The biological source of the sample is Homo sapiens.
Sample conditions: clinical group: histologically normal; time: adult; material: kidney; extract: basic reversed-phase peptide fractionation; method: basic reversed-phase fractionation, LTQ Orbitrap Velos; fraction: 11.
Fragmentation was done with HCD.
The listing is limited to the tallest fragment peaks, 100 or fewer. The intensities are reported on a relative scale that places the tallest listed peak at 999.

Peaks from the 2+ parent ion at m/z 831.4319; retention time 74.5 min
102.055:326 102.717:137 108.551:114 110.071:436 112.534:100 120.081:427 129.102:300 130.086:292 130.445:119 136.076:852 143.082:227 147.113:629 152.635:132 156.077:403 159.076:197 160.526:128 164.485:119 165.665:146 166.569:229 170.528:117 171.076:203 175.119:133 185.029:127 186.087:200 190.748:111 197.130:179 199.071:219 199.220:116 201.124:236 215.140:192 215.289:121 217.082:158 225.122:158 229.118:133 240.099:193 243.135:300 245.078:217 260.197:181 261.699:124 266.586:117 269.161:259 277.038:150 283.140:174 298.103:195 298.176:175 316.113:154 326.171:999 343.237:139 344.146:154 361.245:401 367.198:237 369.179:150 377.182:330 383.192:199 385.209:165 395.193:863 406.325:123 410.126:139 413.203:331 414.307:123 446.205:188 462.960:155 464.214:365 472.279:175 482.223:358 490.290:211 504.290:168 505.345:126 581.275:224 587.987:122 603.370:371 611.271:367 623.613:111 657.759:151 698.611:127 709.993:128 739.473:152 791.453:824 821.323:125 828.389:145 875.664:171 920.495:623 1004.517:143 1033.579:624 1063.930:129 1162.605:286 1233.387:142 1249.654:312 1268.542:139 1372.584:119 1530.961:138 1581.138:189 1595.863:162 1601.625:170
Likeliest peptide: (pyro)-QLTSSELESTLETLK
Match confidence: high, 99%
Chemical formula: C71H120N16O29 | Monoisotopic mass: 1660.8407 Da | Mass error: +5.1 ppm | Share of listed intensity explained: 40% | Bonds covered: 11 of 14 | From protein: Leucine-rich PPR motif-containing protein, mitochondrial (LRPPRC, P42704) | Location: 658-672 | Precursor neutral mass: 1660.849 Da | Order not shown by the fragments: Q1-L2, S5-E6, S9-T10
Labelled peaks: y1 (147.113), y2 (260.197), y3 (361.245), y4 (490.290), y5 (603.370), y7 (791.453), y8 (920.495), y9 (1033.579), y11 (1249.654), b2 (225.122), b3 (326.171), b4 (413.203), y1-H2O (129.102), y1-NH3 (130.086), y3-H2O (343.237), y4-H2O (472.279), b4-H2O (395.193), b5-H2O (482.223), b6-H2O (611.271), a2 (197.130), a3 (298.176), a4 (385.209), E immonium (102.055)